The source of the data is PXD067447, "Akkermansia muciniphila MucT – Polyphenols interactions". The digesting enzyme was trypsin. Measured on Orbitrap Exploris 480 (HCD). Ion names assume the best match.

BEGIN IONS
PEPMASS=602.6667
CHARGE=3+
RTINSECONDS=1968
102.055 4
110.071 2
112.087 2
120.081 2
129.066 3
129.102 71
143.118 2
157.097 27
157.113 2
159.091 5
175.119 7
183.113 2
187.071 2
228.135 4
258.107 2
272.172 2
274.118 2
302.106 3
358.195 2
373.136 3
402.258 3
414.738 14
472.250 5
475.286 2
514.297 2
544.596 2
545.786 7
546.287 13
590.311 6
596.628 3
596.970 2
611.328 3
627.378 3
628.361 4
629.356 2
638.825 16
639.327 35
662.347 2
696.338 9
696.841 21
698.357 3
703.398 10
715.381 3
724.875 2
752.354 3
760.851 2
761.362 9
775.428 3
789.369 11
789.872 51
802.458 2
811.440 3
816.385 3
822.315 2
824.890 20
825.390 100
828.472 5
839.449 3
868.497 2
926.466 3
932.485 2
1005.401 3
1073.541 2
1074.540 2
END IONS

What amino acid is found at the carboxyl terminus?
R (arginine).

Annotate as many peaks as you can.
175.12 → y1
272.17 → y2
514.30 → y4
627.38 → y5
932.49 → y8
157.10 → b2
662.35 → b6
775.43 → b7
590.31 → b11(2+)
129.10 → a2
102.06 → imm(E)
112.09 → imm(R-17)

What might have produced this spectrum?
GVKVDYLVGTM[+15.9949]IEIPR, probability 99%
Probably mixed in: GVAGEDWFDISPEARR (3+), giving b3 228.14, y3 402.26, y6 715.38, y7 828.47